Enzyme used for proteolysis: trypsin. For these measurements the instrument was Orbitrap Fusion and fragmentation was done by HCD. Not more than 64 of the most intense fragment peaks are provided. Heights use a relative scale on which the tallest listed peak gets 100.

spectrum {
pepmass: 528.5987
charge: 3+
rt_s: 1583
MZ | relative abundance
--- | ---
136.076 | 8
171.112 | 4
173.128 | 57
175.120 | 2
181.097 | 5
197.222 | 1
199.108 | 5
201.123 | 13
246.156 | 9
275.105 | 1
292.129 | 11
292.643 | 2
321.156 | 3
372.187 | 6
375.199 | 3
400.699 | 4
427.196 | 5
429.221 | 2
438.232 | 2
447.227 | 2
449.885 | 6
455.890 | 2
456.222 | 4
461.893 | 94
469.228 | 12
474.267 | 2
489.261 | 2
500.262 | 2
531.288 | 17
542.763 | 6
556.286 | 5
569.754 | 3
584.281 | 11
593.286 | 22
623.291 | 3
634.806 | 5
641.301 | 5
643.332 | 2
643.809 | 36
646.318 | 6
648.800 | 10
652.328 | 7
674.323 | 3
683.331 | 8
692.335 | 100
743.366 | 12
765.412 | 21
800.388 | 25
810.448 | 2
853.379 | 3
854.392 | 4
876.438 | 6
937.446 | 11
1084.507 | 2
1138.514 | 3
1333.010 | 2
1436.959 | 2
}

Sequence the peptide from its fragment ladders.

Precursor at m/z 528.5987 and 3+, hence neutral mass 1582.774 Da.

From a start of water plus a proton (19.018), the y ions read from the C-terminal end:
y1 175.120: +156.102 = R
y2 246.156: +71.036 = A
y3 375.199: +129.043 = E
y4 474.267: +99.068 = V
y5 531.288: +57.021 = G
y6 646.318: +115.030 = possibly D
y7 743.366: +97.048 = P
y8 800.388: +57.022 = G
y9 937.446: +137.058 = H
y10 1084.507: +147.061 = F
The last y ion falls 499.27 short of MH+, which corresponds to an open gap

That gives (499.27 Da)FHGP(115.030 Da)GVEAR; these steps do not settle the rest.

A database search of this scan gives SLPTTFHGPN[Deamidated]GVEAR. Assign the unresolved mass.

Gap 499.27 -> SLPTT (499.264)
Gap 115.030 -> N[Deamidated] (115.027)
Its calculated mass is 1582.774 Da, and the precursor gives 1582.774.

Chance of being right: 0.99
Fragment matches: int(PT-28) 171.11 | a2 173.13 | y1 175.12 | int(PT-18) 181.10 | int(PT) 199.11 | b2 201.12 | y2 246.16 | y7(2+) 372.19 | y3 375.20 | y8(2+) 400.70 | int(PTTF) 447.23 | y13(3+) 461.89 | y9(2+) 469.23 | y4 474.27 | y5 531.29 | y10(2+) 542.76 | y11-18(2+) 584.28 | y11(2+) 593.29 | y12-18(2+) 634.81 | int(PTTFHG) 641.30 | y12(2+) 643.81 | y6 646.32 | y13-18(2+) 683.33 | y13(2+) 692.34 | y7 743.37 | y8 800.39 | y9 937.45 | y10 1084.51